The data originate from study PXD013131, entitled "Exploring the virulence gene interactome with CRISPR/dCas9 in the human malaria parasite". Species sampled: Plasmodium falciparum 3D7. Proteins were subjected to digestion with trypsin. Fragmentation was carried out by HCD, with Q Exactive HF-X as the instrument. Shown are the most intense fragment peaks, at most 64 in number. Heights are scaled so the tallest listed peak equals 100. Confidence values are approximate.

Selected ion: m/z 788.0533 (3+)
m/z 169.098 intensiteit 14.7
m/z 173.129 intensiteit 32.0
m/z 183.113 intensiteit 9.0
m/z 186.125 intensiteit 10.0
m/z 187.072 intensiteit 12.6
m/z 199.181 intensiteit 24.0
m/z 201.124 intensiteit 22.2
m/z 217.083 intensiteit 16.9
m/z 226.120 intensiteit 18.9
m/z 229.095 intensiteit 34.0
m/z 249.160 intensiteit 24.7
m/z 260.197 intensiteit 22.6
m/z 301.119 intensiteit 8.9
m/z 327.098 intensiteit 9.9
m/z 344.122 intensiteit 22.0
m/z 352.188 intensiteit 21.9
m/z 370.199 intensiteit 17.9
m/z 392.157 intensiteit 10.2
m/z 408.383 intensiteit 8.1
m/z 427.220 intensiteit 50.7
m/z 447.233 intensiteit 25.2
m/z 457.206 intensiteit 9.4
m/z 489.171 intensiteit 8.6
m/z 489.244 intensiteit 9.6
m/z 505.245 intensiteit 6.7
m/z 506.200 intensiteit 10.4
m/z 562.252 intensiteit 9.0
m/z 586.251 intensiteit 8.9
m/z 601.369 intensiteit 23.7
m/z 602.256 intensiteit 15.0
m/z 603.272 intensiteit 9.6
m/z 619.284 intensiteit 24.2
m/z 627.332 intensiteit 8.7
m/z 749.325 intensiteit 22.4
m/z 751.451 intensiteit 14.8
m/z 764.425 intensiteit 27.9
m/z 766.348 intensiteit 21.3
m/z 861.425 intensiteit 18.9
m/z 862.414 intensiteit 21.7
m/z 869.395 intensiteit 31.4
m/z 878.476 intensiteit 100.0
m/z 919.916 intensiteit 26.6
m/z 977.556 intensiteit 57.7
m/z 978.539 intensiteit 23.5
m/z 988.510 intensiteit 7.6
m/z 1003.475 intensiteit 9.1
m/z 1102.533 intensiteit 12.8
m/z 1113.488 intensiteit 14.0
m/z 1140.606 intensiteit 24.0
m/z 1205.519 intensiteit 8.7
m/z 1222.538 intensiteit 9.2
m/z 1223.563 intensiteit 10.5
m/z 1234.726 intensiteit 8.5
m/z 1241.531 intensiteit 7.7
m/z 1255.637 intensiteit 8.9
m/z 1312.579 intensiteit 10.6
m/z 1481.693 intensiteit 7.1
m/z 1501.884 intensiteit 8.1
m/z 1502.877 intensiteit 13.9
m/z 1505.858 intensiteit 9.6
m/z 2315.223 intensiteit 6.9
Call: IYNNNFINNDYVNYNNILK, secure
Molecular formula: C107H156N28O33
Monoisotopic mass: 2361.1390 Da
Bond coverage: 10 of 18
Source protein: Phosphoglycerate mutase (PF3D7_1409600, Q8ILZ9)
Location: 166-184
Measured neutral mass: 2361.138 Da
Stretches of unproven order: I1-N4, I7-N9, N15-I17, L18-K19
Marked peaks: 260.197 (y2) | 601.369 (y5) | 764.425 (y6) | 878.476 (y7) | 977.556 (y8) | 1140.606 (y9) | 1255.637 (y10) | 505.245 (b4) | 619.284 (b5) | 766.348 (b6) | 1222.538 (b10) | 602.256 (b5-NH3) | 749.325 (b6-NH3) | 861.425 (b7-H2O) | 862.414 (b7-NH3) | 1205.519 (b10-NH3) | 249.160 (a2) | 344.122 (int NND) | 392.157 (int YNN) | 457.206 (int INND) | 489.244 (int NNFI) | 506.200 (int YNNN)